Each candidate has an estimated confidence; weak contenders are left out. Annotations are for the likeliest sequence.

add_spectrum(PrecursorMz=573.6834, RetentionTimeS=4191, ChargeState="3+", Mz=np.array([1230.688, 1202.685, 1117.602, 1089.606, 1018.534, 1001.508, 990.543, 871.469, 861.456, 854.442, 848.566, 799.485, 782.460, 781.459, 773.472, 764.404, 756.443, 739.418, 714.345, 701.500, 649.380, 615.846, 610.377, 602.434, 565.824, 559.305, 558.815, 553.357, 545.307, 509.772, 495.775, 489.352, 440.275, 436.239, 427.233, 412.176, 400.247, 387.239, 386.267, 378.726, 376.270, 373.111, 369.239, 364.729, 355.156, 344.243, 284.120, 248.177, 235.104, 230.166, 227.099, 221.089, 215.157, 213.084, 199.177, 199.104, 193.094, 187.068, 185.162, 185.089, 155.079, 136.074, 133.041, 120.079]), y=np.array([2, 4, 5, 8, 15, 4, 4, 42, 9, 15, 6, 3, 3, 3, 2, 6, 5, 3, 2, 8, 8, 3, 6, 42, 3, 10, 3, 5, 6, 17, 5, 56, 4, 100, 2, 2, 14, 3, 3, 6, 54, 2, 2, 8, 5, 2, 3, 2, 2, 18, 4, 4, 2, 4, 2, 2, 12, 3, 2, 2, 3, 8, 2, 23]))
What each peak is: 436.239 = b6 2+; 489.352 = y2; 376.270 = y1; 602.434 = y3; 871.469 = b6; 120.079 = immonium F; 230.166 = tag ion; 509.772 = b7 2+; 854.442 = b6-NH3; 1018.534 = b7; 559.305 = b8 2+; 1089.606 = a8; 701.500 = y4; 378.726 = b5 2+; 848.566 = y5; 610.377 = b4-NH3; 553.357 = b3-NH3; 756.443 = b5; 1117.602 = b8; 1001.508 = b7-NH3; 1202.685 = a9; 440.275 = b2-NH3; 990.543 = a7; 739.418 = b5-NH3; 187.068 = GE internal; 386.267 = b1; 615.846 = b9 2+; 427.233 = b6-H2O 2+; 1230.688 = b9
Likeliest peptide: [TMT6plex]-RAIGEDFVLLK[TMT6plex]
How sure: 0.99
Modifications: a TMT 6/10/11-plex tag on the N-terminus and a TMT 6/10/11-plex tag on K11 | Chemical formula: C74[13C]8H137N17[15N]2O20 | Monoisotopic mass: 1718.0496 Da | Bonds covered: 7 of 10 | Protein match: Misshapen-like kinase 1 (Mink1, Q9JM52) | Precursor neutral mass: 1718.028 Da

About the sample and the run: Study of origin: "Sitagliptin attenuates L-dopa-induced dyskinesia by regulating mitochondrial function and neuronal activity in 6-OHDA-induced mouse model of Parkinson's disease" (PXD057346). Sampled organism(s): Mus musculus. Sample conditions: run type: fraction series; material: striatum; mixed conditions: vehicle + L-dopa and sitagliptin + L-dopa; fraction: fraction 11. For digestion, trypsin was used. These are HCD spectra acquired on Orbitrap Exploris 240.